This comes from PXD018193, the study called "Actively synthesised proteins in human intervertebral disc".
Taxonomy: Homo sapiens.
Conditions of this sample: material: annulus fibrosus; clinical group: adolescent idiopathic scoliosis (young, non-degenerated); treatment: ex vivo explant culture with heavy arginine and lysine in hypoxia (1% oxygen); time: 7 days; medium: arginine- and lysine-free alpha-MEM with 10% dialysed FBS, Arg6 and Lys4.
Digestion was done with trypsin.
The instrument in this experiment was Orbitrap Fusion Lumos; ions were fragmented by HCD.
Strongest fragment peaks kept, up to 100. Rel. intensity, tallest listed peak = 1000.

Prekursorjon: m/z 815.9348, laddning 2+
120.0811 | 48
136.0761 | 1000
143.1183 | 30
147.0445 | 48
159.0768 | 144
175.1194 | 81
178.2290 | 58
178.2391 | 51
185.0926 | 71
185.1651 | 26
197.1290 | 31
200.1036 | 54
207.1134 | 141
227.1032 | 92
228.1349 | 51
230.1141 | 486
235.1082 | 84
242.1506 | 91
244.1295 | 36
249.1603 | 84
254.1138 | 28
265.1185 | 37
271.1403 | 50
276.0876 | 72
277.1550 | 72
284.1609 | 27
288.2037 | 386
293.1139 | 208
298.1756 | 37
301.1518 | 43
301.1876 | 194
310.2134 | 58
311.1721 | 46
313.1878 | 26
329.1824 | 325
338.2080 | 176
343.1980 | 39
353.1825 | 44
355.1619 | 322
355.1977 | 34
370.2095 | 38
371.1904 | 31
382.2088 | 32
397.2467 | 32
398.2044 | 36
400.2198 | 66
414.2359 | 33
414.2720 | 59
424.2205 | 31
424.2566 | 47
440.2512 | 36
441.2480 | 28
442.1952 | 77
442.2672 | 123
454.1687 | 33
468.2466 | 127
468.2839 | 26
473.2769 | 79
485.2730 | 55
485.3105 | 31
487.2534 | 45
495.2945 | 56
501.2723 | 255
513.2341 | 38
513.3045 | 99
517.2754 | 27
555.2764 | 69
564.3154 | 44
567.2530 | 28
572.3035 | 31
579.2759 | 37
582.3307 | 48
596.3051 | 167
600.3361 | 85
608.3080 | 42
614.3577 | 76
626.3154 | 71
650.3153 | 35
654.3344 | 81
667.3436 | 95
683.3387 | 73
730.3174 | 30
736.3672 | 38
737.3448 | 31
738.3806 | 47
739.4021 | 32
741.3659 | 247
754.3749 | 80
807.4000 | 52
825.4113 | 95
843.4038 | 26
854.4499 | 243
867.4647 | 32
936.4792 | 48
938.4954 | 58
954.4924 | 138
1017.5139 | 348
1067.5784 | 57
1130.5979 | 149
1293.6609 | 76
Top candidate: (pyro)-QLIYLYLSHNDIR
Match confidence: 99%
Lower-ranked matches: n/a
Modifications: cyclisation to pyroglutamate on the N-terminus; Bonds covered: 9 of 12; Protein match: Chondroadherin (CHAD, O15335); Precursor neutral mass: 1629.855 Da
Fragment annotation:
imm Y	136.0761
y1	175.1194
a2	197.1290
b2-H2O	207.1134
y2	288.2037
a3	310.2134
b3	338.2080
y6++	371.1904
internal SHND	454.1687
a4	473.2769
b4	501.2723
y4	517.2754
b5	614.3577
y5	654.3344
y6	741.3659
y7	854.4499
y8	1017.5139
y9	1130.5979
y10	1293.6609